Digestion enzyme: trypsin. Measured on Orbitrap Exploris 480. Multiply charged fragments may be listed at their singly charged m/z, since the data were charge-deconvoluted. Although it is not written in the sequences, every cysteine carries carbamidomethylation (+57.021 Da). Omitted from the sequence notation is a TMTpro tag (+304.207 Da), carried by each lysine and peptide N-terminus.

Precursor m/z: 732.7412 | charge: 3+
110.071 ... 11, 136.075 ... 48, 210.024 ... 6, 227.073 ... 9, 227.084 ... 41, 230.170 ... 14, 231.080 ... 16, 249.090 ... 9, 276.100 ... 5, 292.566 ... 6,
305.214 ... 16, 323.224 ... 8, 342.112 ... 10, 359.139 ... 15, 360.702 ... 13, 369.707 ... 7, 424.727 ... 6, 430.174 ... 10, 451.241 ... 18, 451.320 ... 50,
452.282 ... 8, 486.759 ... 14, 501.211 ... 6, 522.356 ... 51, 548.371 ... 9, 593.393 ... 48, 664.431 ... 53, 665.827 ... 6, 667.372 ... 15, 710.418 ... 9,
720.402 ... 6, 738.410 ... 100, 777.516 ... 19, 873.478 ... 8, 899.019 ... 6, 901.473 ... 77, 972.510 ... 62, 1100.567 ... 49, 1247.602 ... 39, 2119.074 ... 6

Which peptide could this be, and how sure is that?
FGGTAYAQM(ox)TALAAAK 90%

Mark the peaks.
451.320 (y1+) | 522.356 (y2+) | 593.393 (y3+) | 664.431 (y4+) | 777.516 (y5+) | 452.282 (b1+) | 667.372 (b4+) | 738.410 (b5+) | 901.473 (b6+) | 972.510 (b7+) | 1100.567 (b8+) | 1247.602 (b9+) | 720.402 (b5-H2O+) | 710.418 (a5+) | 873.478 (a6+) | 231.080 (int M(ox)T-H2O) | 249.090 (int M(ox)T) | 276.100 (int QM(ox)) | 136.075 (immonium Y) | 305.214 (whole tag)

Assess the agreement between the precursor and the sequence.
The calculated m/z comes out at 732.7375, for an error of +5.1 ppm.

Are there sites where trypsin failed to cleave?
Count: 0.

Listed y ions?
y1, y2, y3, y4 and y5.